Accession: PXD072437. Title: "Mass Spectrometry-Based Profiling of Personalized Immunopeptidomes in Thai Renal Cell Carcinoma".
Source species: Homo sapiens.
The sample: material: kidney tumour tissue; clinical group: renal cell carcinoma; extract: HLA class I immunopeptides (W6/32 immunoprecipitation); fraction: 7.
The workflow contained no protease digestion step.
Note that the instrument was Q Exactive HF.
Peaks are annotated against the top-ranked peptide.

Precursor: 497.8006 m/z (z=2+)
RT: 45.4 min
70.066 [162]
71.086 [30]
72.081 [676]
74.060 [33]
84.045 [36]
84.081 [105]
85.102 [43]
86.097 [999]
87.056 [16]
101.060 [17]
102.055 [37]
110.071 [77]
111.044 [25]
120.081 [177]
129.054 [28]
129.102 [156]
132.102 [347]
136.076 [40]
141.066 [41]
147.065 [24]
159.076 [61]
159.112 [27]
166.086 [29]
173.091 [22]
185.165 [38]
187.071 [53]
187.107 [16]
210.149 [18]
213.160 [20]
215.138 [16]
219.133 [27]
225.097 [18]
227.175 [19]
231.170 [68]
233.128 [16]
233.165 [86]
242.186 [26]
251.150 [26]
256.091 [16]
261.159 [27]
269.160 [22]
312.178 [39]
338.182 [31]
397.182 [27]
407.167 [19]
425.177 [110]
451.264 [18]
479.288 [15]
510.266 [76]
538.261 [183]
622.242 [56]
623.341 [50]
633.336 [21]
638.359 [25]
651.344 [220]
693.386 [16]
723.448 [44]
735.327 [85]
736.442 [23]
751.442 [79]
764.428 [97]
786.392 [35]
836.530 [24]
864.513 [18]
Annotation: 132.102 y_1 +L, 231.170 y_2 +V, 425.177 b_4, 538.261 b_5 +I, 651.344 b_6 +I, 764.428 b_7 +L, 213.160 y_2-H2O, 407.167 b_4-H2O, 633.336 b_6-H2O, 173.091 a_2, 397.182 a_4, 510.266 a_5, 225.097 int(SH), 227.175 int(II), 251.150 int(HI), 338.182 int(SHI), 451.264 int(SHII), 72.081 imm(V), 84.045 imm(E-H2O), 86.097 imm(L/I), 102.055 imm(E), 110.071 imm(H)
Peptide candidates: {"AESHIILVL": 0.75, "TVHLEIGLL": 0.20}